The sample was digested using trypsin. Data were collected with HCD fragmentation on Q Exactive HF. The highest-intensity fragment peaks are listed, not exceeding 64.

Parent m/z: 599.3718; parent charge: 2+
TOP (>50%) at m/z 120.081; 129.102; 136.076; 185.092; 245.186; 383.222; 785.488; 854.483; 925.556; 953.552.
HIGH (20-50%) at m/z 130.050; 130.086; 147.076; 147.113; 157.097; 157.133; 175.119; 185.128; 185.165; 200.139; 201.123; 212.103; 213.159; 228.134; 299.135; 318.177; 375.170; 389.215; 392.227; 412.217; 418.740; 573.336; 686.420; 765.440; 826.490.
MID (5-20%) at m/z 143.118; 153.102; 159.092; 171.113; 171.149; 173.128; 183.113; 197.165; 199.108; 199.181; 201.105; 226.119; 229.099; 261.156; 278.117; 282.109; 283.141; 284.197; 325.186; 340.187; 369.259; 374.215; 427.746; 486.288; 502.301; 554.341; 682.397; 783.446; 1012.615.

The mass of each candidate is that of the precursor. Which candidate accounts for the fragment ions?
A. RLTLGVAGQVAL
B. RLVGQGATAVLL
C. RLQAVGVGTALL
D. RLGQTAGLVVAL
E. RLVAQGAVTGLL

Option B, RLVGQGATAVLL. Count the b and y ions that match: 0 for A, 9 for B, 2 for C, 0 for D and 3 for E.

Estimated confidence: firm
Interpreted peaks: 245.186 (y2), 369.259 (b3), 554.341 (b5), 682.397 (b7), 783.446 (b8), 392.227 (b8 2+), 854.483 (b9), 427.746 (b9 2+), 953.552 (b10), 765.440 (b8-H2O), 383.222 (b8-H2O 2+), 418.740 (b9-H2O 2+), 826.490 (a9), 925.556 (a10), 284.197 (int. AVL)